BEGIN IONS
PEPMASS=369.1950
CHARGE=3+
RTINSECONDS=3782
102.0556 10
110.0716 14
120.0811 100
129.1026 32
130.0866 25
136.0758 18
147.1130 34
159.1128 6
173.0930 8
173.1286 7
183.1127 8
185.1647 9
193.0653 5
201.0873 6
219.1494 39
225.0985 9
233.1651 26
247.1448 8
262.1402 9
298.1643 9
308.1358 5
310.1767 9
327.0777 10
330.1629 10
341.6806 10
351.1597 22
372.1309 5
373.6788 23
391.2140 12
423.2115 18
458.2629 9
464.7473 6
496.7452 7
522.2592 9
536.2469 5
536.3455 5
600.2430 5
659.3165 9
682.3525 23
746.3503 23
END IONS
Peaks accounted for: 110.0716 [imm. H], 120.0811 [imm. F], 129.1026 [y1-H2O], 130.0866 [y1-NH3], 147.1130 [y1], 219.1494 [int(FV-CO)], 225.0985 [int(SH)], 233.1651 [a2], 247.1448 [int(FV)], 262.1402 [y2], 298.1643 [y5-CH4SO(2+)], 330.1629 [y5(2+)], 341.6806 [y6-CH4SO(2+)], 372.1309 [int(SHM[+15.9949])], 373.6788 [y6(2+)], 391.2140 [y7-CH4SO(2+)], 423.2115 [y7(2+)], 458.2629 [y4-CH4SO], 464.7473 [y8-CH4SO(2+)], 496.7452 [y8(2+)], 522.2592 [y4], 659.3165 [y5], 682.3525 [y6-CH4SO], 746.3503 [y6]
Candidate sequences:
1) LFVSHM[+15.9949]IDK (99%)
Chemical formula: C50H80N12O14S | Explained intensity: 77% | Taxon: Homo sapiens | Measured neutral mass: 1104.563 Da | Order taken from the database: M6-I7

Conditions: The sample was sourced from Homo sapiens. The sample: method: Q Exactive, LC-MS/MS. Proteolytic enzyme: trypsin. Spectra were acquired by HCD fragmentation.